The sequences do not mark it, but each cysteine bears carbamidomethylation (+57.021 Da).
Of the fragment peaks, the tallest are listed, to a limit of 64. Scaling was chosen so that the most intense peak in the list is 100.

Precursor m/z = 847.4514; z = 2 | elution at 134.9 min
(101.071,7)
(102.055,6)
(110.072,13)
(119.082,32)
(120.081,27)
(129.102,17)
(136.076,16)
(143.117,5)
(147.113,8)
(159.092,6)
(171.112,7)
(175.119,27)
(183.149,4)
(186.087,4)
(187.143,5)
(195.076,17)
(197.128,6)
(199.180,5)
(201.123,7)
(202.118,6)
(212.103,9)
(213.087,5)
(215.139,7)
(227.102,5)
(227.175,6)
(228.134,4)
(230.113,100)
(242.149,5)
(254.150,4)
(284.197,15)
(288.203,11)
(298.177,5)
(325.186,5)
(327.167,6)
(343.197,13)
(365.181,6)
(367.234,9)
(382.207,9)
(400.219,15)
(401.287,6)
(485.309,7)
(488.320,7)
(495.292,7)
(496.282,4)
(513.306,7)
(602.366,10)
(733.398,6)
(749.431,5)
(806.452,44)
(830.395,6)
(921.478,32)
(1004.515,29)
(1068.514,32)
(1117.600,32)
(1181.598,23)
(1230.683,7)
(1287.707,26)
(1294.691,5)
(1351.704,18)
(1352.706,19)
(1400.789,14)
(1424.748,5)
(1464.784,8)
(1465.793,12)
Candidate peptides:
* TQLGLLM[Oxidation]DGFNSLLR (99%)
Chemical formula: C74H124N20O23S | Matched intensity: 76% | Bond coverage: 13 of 14 | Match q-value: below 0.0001 | Organism: Mus musculus | Precursor neutral mass: 1692.888 Da
Explained peaks: {"175.119": "y1+", "288.203": "y2+", "401.287": "y3+", "488.320": "y4+", "602.366": "y5+", "749.431": "y6+", "806.452": "y7+", "921.478": "y8+", "1068.514": "y9+", "1181.598": "y10+", "1294.691": "y11+", "1351.704": "y12+", "1464.784": "y13+", "230.113": "b2+", "343.197": "b3+", "400.219": "b4+", "513.306": "b5+", "1004.515": "y9-CH4SO+", "1117.600": "y10-CH4SO+", "1230.683": "y11-CH4SO+", "1287.707": "y12-CH4SO+", "1400.789": "y13-CH4SO+", "212.103": "b2-H2O+", "213.087": "b2-NH3+", "325.186": "b3-H2O+", "382.207": "b4-H2O+", "495.292": "b5-H2O+", "202.118": "a2+", "485.309": "a5+", "143.117": "internal LG-CO", "171.112": "internal LG", "199.180": "internal LL-CO", "201.123": "internal SL", "227.175": "internal LL", "242.149": "internal QL", "284.197": "internal LGL", "101.071": "Q immonium", "120.081": "F immonium", "1352.706": "y12+ isotope", "1465.793": "y13+ isotope"}

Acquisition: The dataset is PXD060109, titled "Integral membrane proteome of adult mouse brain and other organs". The sample material stems from Mus musculus. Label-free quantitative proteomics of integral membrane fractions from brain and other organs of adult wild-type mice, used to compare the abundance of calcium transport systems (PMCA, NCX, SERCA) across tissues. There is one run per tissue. Recorded for this sample: genotype: wild type; material: forebrain; extract: integral membrane fraction (carbonate-extracted); time: adult. The proteins had been digested by trypsin.